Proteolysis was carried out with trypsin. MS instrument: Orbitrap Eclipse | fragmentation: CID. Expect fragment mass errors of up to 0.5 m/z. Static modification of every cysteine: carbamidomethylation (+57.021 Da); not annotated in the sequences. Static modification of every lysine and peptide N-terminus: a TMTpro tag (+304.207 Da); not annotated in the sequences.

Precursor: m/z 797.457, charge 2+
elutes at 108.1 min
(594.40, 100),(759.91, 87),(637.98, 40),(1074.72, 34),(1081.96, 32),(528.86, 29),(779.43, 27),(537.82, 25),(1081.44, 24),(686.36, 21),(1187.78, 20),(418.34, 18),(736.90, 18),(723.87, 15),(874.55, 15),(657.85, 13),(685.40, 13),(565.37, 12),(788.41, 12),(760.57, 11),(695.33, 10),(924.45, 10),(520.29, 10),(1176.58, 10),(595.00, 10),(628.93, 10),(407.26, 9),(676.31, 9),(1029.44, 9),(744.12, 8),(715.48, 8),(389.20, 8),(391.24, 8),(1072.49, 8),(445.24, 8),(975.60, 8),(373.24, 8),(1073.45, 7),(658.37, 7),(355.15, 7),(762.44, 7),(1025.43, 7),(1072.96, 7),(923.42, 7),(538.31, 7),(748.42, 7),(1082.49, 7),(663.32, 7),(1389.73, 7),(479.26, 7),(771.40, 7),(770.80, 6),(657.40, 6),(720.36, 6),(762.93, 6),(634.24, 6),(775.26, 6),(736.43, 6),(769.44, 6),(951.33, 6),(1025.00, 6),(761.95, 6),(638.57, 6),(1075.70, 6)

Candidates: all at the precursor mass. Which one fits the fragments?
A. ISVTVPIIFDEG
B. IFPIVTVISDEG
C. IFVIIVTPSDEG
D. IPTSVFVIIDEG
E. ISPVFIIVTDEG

B

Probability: 99%
Peak labels: y(4)-18 (389.20), y(4) (407.26), b(1) (418.34), y(5) (520.29), b(2) (565.37), y(7) (720.36), parent-18^2+ (788.41), b(5) (874.55), b(6) (975.60), y(10) (1029.44), b(7) (1074.72), b(7) 13C (1075.70), y(11) (1176.58), b(8) (1187.78), b(10) (1389.73)